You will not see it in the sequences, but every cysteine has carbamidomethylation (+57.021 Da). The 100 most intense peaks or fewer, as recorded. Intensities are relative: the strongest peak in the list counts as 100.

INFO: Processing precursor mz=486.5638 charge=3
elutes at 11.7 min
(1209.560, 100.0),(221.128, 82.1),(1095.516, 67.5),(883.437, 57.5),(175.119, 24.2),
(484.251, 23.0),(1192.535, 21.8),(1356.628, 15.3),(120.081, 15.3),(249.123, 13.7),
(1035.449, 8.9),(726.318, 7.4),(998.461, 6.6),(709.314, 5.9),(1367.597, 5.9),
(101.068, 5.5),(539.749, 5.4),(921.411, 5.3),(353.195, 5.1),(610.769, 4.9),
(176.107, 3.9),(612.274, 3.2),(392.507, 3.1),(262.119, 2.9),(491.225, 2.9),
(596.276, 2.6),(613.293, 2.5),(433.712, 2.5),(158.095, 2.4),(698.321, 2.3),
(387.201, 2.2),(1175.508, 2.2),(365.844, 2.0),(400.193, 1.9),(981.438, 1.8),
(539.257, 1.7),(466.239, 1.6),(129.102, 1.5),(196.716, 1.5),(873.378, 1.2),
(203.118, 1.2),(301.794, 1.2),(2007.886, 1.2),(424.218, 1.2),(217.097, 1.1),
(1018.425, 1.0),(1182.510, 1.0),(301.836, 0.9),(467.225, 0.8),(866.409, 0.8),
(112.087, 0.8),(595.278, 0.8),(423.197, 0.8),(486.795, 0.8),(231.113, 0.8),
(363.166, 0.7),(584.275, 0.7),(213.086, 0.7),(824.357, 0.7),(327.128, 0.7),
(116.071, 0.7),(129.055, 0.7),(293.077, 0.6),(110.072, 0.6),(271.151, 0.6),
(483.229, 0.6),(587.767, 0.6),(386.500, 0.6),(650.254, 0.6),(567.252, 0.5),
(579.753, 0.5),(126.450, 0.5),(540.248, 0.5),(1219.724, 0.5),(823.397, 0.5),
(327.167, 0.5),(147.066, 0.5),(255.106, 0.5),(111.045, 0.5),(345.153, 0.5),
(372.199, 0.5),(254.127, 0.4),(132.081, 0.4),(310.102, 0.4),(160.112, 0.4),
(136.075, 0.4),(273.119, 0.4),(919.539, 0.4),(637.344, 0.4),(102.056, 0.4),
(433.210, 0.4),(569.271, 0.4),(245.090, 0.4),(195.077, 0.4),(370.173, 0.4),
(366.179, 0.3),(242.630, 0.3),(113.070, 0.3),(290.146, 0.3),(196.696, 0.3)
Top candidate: TFNPDNREPPDR
Posterior probability: 0.99
PTMs: none
Elemental formula: C61H92N20O22
Mass error: +0.0 ppm
Matched intensity: 83%
Bonds covered: 10 of 11
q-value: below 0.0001
Source protein: Involucrin repeat protein (SMACR_04816, A0A8S8ZXQ8)
Protein positions: 1761-1772
Measured neutral mass: 1456.670 Da
Matched peaks:
102.056 immonium E
112.087 immonium R-NH3
120.081 immonium F
175.119 y1
213.086 PD internal
221.128 a2
231.113 b2-H2O
242.630 y4(2+)
249.123 b2
262.119 FN internal
271.151 NR internal
273.119 y2-NH3
290.146 y2
327.128 NPD internal
345.153 b3-H2O
363.166 b3
365.844 y9(3+)
366.179 y9(3+) iso1
370.173 y3-NH3
387.201 y3
400.193 NRE internal
423.197 b7(2+)
433.712 y7-NH3(2+)
466.239 y4-H2O
467.225 y4-NH3
483.229 PDNR internal
484.251 y4
491.225 y8-NH3(2+)
539.257 y9-H2O(2+)
539.749 y9-NH3(2+)
540.248 y9-NH3(2+) iso1
595.278 y5-H2O
612.274 PDNRE internal
613.293 y5
866.409 y7-NH3
883.437 y7
981.438 y8-NH3
998.461 y8
1095.516 y9
1192.535 y10-NH3
1209.560 y10
1356.628 y11

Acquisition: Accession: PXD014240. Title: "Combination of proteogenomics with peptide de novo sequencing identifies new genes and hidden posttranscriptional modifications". Sample: Sordaria macrospora. Sample conditions: strain: R19027 (wild type); genotype: wild type; genome: PRJNA391581; material: mycelium; time: 7 days; medium: BMM liquid medium; method: trypsin digestion, pH 8. The protease used was trypsin.